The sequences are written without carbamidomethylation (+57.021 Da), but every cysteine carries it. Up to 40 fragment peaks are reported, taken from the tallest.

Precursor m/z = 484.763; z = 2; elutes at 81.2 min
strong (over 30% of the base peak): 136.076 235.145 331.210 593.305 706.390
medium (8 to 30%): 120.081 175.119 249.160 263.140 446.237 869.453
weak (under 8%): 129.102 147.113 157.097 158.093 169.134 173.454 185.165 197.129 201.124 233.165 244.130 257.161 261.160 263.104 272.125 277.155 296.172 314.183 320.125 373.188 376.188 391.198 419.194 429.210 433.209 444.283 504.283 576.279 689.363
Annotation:
- y1, 175.119
- y3, 331.210
- y4, 446.237
- y5, 593.305
- y6, 706.390
- y7, 869.453
- b2, 263.140
- y1-NH3, 158.093
- y2-NH3, 257.161
- y3-NH3, 314.183
- y4-NH3, 429.210
- y5-NH3, 576.279
- y6-NH3, 689.363
- a2, 235.145
- internal GV-CO, 129.102
- internal GV, 157.097
- internal LF-CO, 233.165
- internal YL-CO, 249.160
- internal LF, 261.160
- internal FD, 263.104
- internal DGV, 272.125
- internal YL, 277.155
- internal FDG, 320.125
- internal LFD, 376.188
- internal FDGV, 419.194
- internal LFDG, 433.209
- F immonium, 120.081
- Y immonium, 136.076
Call: VYLFDGVR
How sure: confident
Modifications: none; Molecular formula: C46H69N11O12; Theoretical neutral mass: 967.5127 Da; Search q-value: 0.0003; Order not shown by the fragments: G6-V7

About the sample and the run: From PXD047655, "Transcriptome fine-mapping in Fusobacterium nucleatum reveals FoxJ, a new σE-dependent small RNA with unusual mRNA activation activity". Species of origin: Fusobacterium nucleatum subsp. nucleatum ATCC 23726. Recorded for this sample: strain: ATCC 23726; material: cells; genome: NZ_CP028109.1. Digest: trypsin. The fragmentation method was HCD, and the measurements were made on Orbitrap Fusion.